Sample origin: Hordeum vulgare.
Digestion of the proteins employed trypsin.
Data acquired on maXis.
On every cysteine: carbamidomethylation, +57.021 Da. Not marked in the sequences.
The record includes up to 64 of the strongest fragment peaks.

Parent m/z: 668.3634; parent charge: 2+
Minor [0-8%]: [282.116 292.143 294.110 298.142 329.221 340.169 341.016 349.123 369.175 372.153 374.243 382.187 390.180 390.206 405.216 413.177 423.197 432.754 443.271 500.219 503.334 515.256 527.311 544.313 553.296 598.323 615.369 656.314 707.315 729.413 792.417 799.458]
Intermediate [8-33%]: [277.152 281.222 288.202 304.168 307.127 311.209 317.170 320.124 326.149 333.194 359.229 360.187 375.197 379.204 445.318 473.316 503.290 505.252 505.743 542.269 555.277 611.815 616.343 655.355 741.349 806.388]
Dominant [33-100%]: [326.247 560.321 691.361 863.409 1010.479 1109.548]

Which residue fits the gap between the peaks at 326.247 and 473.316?
Gap of 147.069 observed, consistent with residue mass 147.068 for phenylalanine (F).

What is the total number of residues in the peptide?
12 residues.

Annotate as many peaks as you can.
375.197 (y3), 560.321 (y5), 691.361 (y6), 806.388 (y7), 863.409 (y8), 1010.479 (y9), 505.743 (y9^2+), 1109.548 (y10), 555.277 (y10^2+), 611.815 (y11^2+), 326.247 (b3), 473.316 (b4), 445.318 (a4), 304.168 (internal VFG), 320.124 (internal FGD)

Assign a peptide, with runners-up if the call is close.
IIVFGDMGKAER
Assignment confidence: high

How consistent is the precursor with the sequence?
The calculated value is m/z 668.3581, and the resulting error is +7.9 ppm.